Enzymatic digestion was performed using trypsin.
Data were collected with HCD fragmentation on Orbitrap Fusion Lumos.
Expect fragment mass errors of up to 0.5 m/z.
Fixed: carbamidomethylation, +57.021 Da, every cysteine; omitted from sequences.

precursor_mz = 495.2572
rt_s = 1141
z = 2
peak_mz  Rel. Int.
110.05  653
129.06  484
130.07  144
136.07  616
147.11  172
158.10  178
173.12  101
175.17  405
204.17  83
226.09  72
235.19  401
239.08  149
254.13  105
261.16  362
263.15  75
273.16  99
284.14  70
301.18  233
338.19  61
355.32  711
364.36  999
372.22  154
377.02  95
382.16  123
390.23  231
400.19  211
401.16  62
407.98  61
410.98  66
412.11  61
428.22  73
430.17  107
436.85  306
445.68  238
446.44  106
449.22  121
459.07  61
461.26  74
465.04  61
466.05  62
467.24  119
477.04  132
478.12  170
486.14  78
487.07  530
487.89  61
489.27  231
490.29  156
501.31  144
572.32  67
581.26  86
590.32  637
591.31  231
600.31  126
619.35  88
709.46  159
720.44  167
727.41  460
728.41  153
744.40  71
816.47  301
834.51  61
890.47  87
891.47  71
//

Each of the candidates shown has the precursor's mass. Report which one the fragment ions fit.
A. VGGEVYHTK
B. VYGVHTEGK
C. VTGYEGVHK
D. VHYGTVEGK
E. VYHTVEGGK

Option E: VYHTVEGGK.

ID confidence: 99%
Peak annotations:
ion	m/z
H immonium	110.05
y1-18	129.06
Y immonium	136.07
y1	147.11
y2	204.17
a2	235.19
y3	261.16
b2	263.15
y7^2	364.36
a3	372.22
b3-18	382.16
y4	390.23
b3	400.19
b3 iso1	401.16
y8^2	445.68
prec-17^2	487.07
y5	489.27
b4	501.31
y6	590.32
y6 iso1	591.31
b5	600.31
y7	727.41
y7 iso1	728.41
y8	890.47